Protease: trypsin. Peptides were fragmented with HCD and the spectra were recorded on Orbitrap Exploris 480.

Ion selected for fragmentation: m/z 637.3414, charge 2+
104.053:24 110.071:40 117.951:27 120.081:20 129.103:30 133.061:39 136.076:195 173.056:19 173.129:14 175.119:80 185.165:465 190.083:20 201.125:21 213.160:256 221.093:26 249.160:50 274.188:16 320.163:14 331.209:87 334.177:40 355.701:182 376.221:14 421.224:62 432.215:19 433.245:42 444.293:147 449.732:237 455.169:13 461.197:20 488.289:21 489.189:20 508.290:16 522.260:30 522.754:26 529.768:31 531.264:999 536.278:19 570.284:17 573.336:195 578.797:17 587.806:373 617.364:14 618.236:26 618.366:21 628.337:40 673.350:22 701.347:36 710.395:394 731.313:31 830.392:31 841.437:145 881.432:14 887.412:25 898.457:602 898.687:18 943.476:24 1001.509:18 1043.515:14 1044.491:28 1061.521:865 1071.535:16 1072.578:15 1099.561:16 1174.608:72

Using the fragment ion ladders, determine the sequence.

Neutral precursor mass: 1272.668 Da, from m/z 637.3414 at charge 2+.

y ions in order from the C-terminus, measured from water plus a proton (19.018):
y1 175.119: +156.101 = R
y2 274.188: +99.069 = V
y3 331.209: +57.021 = G
y4 444.293: +113.084 = L/I
y5 573.336: +129.043 = E
y6 710.395: +137.059 = H
y7 841.437: +131.042 = M
y8 898.457: +57.020 = G
y9 1061.521: +163.064 = Y
y10 1174.608: +113.087 = L/I
Last y -> MH+ (whole peptide): 99.07 = V

We read the b series from the N-terminus, starting from a proton (1.007):
b2 213.160: +212.153 = a gap that could be L/I + V
b3 376.221: +163.061 = Y
b4 433.245: +57.024 = G
b6 701.347: +268.102 = a gap that could be H + M
b7 830.392: +129.045 = E
b8 943.476: +113.084 = L/I
b? 1099.561: +156.085 = a gap that could be R, or G + V
Between the last b ion and the whole peptide (MH+ - H2O): 156.10 = R

matched_peptide = VLYGMHELGVR; calculated_mass = 1272.665 Da. Telling L from I takes more than these masses.

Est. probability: 99%
Peak annotations: 531.264 y9++, 1061.521 y9, 898.457 y8, 185.165 a2, 710.395 y6, 587.806 y10++, 213.160 b2, 449.732 y8++, 136.076 imm. Y, 573.336 y5, 355.701 y6++, 444.293 y4, 841.437 y7, 331.209 y3, 175.119 y1, 1174.608 y10, 421.224 y7++, 433.245 b4, 334.177 internal-LYG, 628.337 precursor-H2O++, 110.071 imm. H, 701.347 b6, 830.392 b7, 522.260 y9-H2O++, 1044.491 y9-NH3, 522.754 y9-NH3++, 221.093 internal-YG, 943.476 b8, 104.053 imm. M, 673.350 a6, 489.189 internal-YGMH, 578.797 y10-H2O++, 1099.561 b10, 274.188 y2, 376.221 b3, 881.432 y8-NH3, 1043.515 y9-H2O, 455.169 internal-GMHE